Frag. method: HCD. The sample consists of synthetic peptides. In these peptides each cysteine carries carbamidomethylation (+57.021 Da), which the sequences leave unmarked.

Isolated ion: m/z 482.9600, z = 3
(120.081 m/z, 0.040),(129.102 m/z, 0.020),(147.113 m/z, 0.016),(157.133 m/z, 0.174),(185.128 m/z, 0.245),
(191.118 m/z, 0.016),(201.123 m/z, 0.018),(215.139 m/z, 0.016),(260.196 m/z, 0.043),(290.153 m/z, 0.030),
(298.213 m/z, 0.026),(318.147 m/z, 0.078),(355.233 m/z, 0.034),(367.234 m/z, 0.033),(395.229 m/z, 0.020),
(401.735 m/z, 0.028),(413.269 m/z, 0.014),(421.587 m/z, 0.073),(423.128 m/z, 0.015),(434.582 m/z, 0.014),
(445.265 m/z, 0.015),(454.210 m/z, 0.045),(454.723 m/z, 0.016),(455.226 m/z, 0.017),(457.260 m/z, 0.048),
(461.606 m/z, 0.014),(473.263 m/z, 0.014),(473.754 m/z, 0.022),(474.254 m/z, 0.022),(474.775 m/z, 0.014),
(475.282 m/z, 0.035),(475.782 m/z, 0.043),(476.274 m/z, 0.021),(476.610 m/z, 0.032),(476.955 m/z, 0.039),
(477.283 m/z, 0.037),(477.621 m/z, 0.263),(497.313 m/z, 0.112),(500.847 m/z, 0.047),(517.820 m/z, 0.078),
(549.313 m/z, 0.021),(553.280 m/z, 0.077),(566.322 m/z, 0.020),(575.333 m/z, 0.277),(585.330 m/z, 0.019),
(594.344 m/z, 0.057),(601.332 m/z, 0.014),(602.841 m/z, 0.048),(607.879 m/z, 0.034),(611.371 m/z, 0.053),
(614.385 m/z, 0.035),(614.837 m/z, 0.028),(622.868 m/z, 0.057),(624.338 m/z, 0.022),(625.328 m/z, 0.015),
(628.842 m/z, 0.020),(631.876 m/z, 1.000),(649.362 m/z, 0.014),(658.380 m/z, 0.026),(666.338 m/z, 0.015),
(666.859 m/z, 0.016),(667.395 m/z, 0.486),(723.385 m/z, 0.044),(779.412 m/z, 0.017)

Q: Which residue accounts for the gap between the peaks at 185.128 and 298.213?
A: A gap of 113.085 fits leucine or isoleucine (L/I), residue mass 113.084.

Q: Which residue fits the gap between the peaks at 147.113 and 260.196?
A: It works out to 113.083, which fits leucine or isoleucine (L/I) (residue mass 113.084).

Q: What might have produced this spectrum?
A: {"LAIDGLHLPKELK": "very strong, 99%"}

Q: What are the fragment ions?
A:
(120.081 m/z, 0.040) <unknown>,(129.102 m/z, 0.020) <y1-H2O>,(147.113 m/z, 0.016) <y1>,(157.133 m/z, 0.174) <a2>,(185.128 m/z, 0.245) <b2>,
(191.118 m/z, 0.016) <unknown>,(201.123 m/z, 0.018) <unknown>,(215.139 m/z, 0.016) <unknown>,(260.196 m/z, 0.043) <y2>,(290.153 m/z, 0.030) <unknown>,
(298.213 m/z, 0.026) <b3>,(318.147 m/z, 0.078) <unknown>,(355.233 m/z, 0.034) <y6-H2O++>,(367.234 m/z, 0.033) <unknown>,(395.229 m/z, 0.020) <b4-H2O>,
(401.735 m/z, 0.028) <unknown>,(413.269 m/z, 0.014) <unknown>,(421.587 m/z, 0.073) <y11+++>,(423.128 m/z, 0.015) <unknown>,(434.582 m/z, 0.014) <unknown>,
(445.265 m/z, 0.015) <y12+++>,(454.210 m/z, 0.045) <unknown>,(454.723 m/z, 0.016) <unknown>,(455.226 m/z, 0.017) <unknown>,(457.260 m/z, 0.048) <unknown>,
(461.606 m/z, 0.014) <unknown>,(473.263 m/z, 0.014) <unknown>,(473.754 m/z, 0.022) <unknown>,(474.254 m/z, 0.022) <unknown>,(474.775 m/z, 0.014) <unknown>,
(475.282 m/z, 0.035) <unknown>,(475.782 m/z, 0.043) <unknown>,(476.274 m/z, 0.021) <unknown>,(476.610 m/z, 0.032) <unknown>,(476.955 m/z, 0.039) <precursor-H2O+++>,
(477.283 m/z, 0.037) <precursor-NH3+++>,(477.621 m/z, 0.263) <unknown>,(497.313 m/z, 0.112) <unknown>,(500.847 m/z, 0.047) <unknown>,(517.820 m/z, 0.078) <y9++>,
(549.313 m/z, 0.021) <unknown>,(553.280 m/z, 0.077) <unknown>,(566.322 m/z, 0.020) <unknown>,(575.333 m/z, 0.277) <y10++>,(585.330 m/z, 0.019) <b11-H2O++>,
(594.344 m/z, 0.057) <b11++>,(601.332 m/z, 0.014) <unknown>,(602.841 m/z, 0.048) <unknown>,(607.879 m/z, 0.034) <unknown>,(611.371 m/z, 0.053) <unknown>,
(614.385 m/z, 0.035) <y5>,(614.837 m/z, 0.028) <unknown>,(622.868 m/z, 0.057) <y11-H2O++>,(624.338 m/z, 0.022) <unknown>,(625.328 m/z, 0.015) <unknown>,
(628.842 m/z, 0.020) <unknown>,(631.876 m/z, 1.000) <y11++>,(649.362 m/z, 0.014) <unknown>,(658.380 m/z, 0.026) <unknown>,(666.338 m/z, 0.015) <unknown>,
(666.859 m/z, 0.016) <unknown>,(667.395 m/z, 0.486) <y12++>,(723.385 m/z, 0.044) <unknown>,(779.412 m/z, 0.017) <unknown>